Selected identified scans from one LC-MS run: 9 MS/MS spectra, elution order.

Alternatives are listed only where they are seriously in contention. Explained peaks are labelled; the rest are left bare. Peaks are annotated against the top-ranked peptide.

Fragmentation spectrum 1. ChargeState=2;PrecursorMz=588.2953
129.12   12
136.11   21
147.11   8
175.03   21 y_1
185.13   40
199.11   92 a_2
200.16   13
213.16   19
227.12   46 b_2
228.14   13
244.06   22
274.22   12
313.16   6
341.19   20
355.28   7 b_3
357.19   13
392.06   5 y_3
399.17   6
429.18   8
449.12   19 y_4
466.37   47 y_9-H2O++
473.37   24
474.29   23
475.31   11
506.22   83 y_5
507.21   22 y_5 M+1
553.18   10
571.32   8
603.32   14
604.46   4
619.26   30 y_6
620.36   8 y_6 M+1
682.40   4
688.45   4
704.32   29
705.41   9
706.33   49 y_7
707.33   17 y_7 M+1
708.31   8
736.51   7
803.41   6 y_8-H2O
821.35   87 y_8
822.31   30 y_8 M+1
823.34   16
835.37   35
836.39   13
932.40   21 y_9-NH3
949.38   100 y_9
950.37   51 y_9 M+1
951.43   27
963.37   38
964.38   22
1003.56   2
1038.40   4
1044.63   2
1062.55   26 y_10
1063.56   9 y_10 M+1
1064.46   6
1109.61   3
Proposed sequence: ILQDSLGGNCR [fairly confident, 90%]

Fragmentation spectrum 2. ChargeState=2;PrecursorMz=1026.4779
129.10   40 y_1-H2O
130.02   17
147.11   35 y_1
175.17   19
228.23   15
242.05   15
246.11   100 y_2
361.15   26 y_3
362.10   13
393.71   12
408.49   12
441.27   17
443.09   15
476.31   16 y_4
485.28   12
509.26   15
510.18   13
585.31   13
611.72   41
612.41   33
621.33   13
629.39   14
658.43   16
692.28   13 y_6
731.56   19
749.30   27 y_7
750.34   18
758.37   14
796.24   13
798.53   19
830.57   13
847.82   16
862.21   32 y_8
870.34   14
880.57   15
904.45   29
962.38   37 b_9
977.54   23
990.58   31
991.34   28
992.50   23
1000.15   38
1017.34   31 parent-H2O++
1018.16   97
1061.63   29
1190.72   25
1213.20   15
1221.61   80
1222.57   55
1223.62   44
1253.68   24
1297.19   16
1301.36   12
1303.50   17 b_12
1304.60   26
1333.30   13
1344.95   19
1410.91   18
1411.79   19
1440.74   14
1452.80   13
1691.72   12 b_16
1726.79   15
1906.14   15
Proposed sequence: EGRQSGEAFVELGSEDDVK [confident, 99%]
Molecular formula: C85H134N24O35

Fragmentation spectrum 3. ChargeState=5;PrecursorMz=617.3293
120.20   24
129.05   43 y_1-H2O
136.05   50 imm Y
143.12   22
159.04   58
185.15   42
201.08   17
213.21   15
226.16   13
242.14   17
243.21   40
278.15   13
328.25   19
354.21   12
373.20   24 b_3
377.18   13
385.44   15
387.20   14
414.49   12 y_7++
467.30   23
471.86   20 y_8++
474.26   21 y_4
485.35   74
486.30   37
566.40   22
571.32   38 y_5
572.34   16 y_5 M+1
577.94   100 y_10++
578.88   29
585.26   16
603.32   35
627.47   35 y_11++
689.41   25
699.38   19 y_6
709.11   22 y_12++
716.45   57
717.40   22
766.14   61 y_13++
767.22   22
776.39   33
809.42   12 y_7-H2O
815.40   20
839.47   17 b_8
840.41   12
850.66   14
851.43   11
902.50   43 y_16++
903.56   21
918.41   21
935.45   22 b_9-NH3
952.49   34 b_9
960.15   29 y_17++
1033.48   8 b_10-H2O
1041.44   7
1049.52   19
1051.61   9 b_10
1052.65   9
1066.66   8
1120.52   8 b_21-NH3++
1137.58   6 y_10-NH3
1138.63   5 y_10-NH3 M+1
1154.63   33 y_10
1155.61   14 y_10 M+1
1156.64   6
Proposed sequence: GEWIKPGAIVIDCGINYVPDDKKPNGRK [fairly confident, 90%]

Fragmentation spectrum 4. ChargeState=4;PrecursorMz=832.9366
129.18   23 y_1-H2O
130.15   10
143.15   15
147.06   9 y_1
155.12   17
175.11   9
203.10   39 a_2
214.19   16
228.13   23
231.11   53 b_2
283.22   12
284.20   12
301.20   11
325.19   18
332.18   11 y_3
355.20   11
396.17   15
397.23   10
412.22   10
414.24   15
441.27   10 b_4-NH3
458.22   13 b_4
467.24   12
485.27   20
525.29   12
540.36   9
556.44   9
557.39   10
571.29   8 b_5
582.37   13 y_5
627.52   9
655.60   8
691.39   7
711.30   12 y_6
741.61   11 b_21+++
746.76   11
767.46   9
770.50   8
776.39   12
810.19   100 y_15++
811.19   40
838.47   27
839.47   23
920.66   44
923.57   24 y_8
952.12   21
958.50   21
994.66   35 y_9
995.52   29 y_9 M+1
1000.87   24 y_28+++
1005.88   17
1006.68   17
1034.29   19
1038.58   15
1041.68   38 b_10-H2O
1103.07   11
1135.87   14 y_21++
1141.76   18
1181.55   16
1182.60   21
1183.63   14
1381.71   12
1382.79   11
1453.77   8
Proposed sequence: VMVQINTSGEESKHGLPPSETIAIVEHINAK [confident, 98%]
Molecular formula: C144H238N40O48S

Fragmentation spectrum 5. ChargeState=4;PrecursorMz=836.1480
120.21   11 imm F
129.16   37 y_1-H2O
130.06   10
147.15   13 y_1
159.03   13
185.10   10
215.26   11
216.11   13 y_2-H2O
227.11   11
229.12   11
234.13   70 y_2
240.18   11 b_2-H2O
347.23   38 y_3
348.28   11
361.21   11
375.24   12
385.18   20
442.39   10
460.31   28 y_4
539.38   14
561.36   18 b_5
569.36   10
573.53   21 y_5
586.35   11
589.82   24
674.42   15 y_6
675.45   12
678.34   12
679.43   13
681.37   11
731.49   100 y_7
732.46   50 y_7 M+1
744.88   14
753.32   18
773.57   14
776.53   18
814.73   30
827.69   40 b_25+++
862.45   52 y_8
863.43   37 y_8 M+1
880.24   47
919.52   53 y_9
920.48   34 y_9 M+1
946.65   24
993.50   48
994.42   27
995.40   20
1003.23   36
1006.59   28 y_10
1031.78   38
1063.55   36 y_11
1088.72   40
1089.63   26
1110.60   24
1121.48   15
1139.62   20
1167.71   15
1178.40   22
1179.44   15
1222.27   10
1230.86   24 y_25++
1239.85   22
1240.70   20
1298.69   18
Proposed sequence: KESESCDCLQGFQLTHSLGGGTGSGMGTLLISK [fairly confident, 90%]

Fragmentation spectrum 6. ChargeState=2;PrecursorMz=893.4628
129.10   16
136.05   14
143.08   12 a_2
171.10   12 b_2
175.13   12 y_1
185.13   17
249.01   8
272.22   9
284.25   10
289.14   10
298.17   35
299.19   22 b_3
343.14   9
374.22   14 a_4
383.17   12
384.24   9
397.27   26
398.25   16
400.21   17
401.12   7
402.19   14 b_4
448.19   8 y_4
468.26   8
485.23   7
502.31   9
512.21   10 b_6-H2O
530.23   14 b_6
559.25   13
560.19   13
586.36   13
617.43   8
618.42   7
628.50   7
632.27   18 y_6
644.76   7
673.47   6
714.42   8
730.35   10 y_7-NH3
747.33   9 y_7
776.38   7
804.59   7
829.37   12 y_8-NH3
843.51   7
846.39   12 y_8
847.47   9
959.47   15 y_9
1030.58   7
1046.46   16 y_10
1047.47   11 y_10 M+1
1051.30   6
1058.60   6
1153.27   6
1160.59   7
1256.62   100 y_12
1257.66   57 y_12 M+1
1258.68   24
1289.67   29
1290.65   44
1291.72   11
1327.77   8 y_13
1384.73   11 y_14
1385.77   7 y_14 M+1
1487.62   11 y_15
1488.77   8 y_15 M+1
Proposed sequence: GLQCGAPLSLVDLAGSER [fairly confident, 90%]

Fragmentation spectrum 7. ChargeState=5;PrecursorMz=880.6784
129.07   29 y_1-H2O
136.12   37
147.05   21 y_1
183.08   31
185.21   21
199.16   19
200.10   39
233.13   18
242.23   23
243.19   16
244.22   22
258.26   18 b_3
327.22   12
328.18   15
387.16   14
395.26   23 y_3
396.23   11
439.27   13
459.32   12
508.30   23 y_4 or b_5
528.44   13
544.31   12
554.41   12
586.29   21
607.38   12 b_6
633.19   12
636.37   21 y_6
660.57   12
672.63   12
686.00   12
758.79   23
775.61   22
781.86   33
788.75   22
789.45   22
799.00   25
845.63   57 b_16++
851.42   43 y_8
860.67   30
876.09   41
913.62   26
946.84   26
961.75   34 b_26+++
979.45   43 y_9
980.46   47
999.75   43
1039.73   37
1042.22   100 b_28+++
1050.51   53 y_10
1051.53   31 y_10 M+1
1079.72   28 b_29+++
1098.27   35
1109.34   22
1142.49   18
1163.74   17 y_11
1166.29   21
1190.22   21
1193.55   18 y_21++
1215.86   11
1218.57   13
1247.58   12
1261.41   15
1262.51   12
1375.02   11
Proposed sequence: SGLIHVGDELREVNGIPVEDKRPEEIIQILAQSQGAITFK [fairly confident, 90%]
Molecular formula: C194H320N54O62

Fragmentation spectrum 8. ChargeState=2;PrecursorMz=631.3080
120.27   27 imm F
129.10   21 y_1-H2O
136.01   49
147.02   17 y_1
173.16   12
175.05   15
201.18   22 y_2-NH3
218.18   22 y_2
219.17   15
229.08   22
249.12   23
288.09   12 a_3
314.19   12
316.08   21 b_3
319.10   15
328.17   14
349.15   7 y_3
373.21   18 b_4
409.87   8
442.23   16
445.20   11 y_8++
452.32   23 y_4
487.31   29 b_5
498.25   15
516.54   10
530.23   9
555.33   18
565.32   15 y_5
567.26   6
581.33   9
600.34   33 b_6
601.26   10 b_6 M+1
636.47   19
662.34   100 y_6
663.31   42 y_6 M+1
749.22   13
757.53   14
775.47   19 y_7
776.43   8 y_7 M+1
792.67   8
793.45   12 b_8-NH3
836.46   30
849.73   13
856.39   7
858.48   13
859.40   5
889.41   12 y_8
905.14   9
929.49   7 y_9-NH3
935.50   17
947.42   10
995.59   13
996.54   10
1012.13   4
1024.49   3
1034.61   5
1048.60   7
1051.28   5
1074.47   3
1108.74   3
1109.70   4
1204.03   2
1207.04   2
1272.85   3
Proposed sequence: [-17.0265]-QGFGNLPICMAK [fairly confident, 90%]

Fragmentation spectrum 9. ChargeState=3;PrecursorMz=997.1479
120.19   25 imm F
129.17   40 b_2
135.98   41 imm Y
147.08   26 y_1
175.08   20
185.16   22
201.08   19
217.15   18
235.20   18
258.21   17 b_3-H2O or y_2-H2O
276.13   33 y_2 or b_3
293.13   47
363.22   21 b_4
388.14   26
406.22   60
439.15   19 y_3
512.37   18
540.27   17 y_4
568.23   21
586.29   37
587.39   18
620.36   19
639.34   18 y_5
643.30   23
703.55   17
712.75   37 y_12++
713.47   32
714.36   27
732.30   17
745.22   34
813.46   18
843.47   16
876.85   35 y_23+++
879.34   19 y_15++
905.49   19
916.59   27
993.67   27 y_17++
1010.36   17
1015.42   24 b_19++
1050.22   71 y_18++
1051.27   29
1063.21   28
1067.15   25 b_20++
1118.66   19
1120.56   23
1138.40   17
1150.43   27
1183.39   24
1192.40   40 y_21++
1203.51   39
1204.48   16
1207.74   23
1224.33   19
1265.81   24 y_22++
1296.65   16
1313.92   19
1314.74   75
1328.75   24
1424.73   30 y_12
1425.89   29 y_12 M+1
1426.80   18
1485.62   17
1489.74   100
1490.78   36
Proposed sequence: GAFSPFGNIIDLSMDPPRNCAFVTYEK [fairly confident, 90%]

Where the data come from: Source species: Homo sapiens. GFP-Trap pull-down from transfected HEK cell lysates, on-bead trypsin/LysC digestion, C18 StageTip desalting; nanoLC C18 50 cm, 100 min gradient, Orbitrap Fusion with HCD and ion-trap MS/MS; Sequest HT/Proteome Discoverer search results (.msf). The sample: strain: HEK; material: cell lysate; extract: GFP-Trap immunoprecipitation, on-bead trypsin/LysC digest; time: 2 days after transfection. Enzyme used for proteolysis: trypsin. The instrument in this experiment was Orbitrap Fusion; ions were fragmented by HCD. MS2 resolution: low (0.5 m/z tolerance).